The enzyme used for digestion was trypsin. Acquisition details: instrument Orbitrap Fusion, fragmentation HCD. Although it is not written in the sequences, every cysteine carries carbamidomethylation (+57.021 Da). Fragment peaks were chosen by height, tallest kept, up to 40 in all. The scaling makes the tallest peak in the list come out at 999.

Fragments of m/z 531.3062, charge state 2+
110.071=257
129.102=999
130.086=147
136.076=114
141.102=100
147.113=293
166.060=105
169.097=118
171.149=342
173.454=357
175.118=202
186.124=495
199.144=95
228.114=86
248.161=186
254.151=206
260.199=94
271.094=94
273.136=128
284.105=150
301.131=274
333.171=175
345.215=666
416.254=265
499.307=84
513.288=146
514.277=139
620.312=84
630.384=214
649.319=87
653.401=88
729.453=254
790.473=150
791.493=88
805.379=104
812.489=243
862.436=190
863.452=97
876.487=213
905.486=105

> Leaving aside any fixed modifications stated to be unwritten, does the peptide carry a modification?
Yes, as follows: oxidation on M3.

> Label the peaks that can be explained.
mz,ion
129.102,y1-H2O
130.086,y1-NH3
147.113,y1
169.097,b2-NH3
186.124,b2
248.161,y2
345.215,y3
416.254,y4
499.307,parent-CH4SO²⁺
630.384,y6
653.401,b7-CH4SO
729.453,y7
812.489,y8-CH4SO
876.487,y8

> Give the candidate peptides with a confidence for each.
GKM(+15.99)VTIAPTK
Posterior probability: 99%

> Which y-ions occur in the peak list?
y1, y2, y3, y4, y6, y7 and y8.

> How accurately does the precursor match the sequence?
Calculated m/z 531.3048 implies an error of +2.6 ppm.

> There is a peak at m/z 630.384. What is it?
The peak at m/z 630.384 is y6: the last 6 residues (TIAPTK), charge 1+.